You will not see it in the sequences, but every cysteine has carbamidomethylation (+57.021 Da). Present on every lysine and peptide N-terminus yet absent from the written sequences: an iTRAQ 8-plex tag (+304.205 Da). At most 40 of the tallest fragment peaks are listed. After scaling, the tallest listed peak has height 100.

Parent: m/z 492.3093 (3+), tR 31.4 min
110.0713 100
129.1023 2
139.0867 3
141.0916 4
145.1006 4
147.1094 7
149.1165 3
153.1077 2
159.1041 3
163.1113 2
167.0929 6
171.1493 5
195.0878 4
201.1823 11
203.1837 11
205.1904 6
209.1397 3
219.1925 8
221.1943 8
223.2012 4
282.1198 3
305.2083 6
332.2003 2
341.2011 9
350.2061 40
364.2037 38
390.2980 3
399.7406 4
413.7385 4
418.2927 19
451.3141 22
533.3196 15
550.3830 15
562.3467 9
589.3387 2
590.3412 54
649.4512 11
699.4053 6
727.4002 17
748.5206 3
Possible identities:
1. LN(+0.98)GHVVVK, 0.99
Formula: C53[13C]14H115N17[15N]2O17; Mass error: -4.6 ppm; Matched intensity: 69%; Residues the ladder does not order: none
Interpreted peaks: y1 451.3141; y2 550.3830; y3 649.4512; y4 748.5206; b1 418.2927; b2 533.3196; b3 590.3412; b4 727.4002; b4++ 364.2037; b5++ 413.7385; a1 390.2980; a3 562.3467; a4 699.4053; GH-CO internal 167.0929; GH internal 195.0878; Imm-H 110.0713; tag ion 305.2083

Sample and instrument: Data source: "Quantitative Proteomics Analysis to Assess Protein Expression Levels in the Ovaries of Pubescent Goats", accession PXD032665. Derived from Capra hircus. Experimental condition: strain: Anhui white goat; material: ovary; itraq mix: prepubertal and pubertal ovaries. Protease: trypsin. Source instrument: Q Exactive HF.